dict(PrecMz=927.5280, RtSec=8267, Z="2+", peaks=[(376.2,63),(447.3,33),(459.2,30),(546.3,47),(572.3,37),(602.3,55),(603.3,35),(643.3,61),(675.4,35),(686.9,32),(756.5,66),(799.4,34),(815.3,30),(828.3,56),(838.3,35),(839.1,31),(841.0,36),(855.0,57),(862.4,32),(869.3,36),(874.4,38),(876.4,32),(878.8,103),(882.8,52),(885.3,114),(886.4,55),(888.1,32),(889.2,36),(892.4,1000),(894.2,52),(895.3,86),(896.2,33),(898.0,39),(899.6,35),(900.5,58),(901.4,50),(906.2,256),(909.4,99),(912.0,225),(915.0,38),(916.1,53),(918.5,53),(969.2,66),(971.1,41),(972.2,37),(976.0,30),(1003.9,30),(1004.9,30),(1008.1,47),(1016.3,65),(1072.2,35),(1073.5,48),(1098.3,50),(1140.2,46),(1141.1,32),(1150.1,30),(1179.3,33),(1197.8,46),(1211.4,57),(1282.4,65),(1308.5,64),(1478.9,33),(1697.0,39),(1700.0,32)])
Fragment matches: 376.2 y1 | 447.3 y2 | 459.2 b2 | 546.3 y3 | 572.3 b3 | 643.3 b4 | 675.4 y4 | 838.3 y5 | 885.3 b6 | 886.4 b6 iso1 | 918.5 parent-H2O++ | 969.2 y6 | 1016.3 b7 | 1098.3 y7 | 1179.3 b8 | 1211.4 y8 | 1282.4 y9 | 1308.5 b9
Leading candidate: (+229.16)-TQLALEMYEVAK(+229.16)
Est. probability: 0.99
Modified residues: a TMT 6/10/11-plex tag on the N-terminus and a TMT 6/10/11-plex tag on K12
Precursor error: +2.2 ppm
Matched intensity: 22%
Backbone bonds with an ion: 10 of 11
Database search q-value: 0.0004

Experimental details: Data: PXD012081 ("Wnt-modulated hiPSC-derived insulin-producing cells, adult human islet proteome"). In terms of species, the sample is from Homo sapiens. Sample conditions: run type: fraction series; material: hiPSC-derived pancreatic endocrine cells and adult pancreatic islets (mixed in TMT pool); extract: basic pH reversed-phase peptide fraction. The sample was digested using trypsin. These are CID spectra acquired on Orbitrap Fusion. Expect fragment mass errors of up to 0.5 m/z.